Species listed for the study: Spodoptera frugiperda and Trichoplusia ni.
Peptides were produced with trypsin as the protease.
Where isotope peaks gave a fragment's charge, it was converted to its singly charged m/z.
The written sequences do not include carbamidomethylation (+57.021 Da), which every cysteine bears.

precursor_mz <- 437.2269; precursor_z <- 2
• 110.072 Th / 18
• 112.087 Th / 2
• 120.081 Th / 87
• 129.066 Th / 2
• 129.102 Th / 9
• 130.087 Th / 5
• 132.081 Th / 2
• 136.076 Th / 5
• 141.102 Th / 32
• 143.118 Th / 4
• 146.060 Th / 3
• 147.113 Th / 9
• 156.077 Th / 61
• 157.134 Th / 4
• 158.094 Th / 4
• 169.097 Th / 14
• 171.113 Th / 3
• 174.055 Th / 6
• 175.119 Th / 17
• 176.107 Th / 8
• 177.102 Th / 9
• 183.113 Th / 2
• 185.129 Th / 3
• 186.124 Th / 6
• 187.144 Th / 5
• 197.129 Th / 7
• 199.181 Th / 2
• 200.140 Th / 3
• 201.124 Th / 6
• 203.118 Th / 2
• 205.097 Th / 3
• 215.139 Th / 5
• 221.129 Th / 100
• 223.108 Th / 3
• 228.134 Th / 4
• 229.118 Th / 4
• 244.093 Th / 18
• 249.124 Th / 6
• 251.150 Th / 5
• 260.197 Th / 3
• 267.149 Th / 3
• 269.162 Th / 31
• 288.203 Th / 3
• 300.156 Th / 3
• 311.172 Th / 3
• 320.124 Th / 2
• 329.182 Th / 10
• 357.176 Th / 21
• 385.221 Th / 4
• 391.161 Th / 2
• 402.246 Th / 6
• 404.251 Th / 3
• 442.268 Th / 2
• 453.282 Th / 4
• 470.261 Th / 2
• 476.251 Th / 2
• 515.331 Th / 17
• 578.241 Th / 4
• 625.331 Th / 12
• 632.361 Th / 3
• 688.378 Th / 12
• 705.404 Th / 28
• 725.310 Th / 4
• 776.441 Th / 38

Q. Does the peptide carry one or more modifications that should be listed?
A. No, none to report.

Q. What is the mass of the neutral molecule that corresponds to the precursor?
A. Taking the proton mass 1.00728 off the m/z and then multiplying by 2 gives 872.439 Da.

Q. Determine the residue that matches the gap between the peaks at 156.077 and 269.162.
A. Observed 113.085, residue mass 113.084, matched to leucine or isoleucine (L/I).

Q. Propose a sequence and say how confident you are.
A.
- TFGDAIIH - 90%

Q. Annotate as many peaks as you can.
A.
a2: 221.129
imm. F: 120.081
y1: 156.077
y2: 269.162
internal GDAI: 357.176
imm. H: 110.072
internal GDA: 244.093
y6: 625.331
internal FG-CO: 177.102
b2: 249.124
y2-H2O: 251.150
y4: 453.282
internal AI-CO: 157.134
internal DAI: 300.156
internal AI: 185.129
internal FG: 205.097
internal FGD: 320.124
internal FGDA: 391.161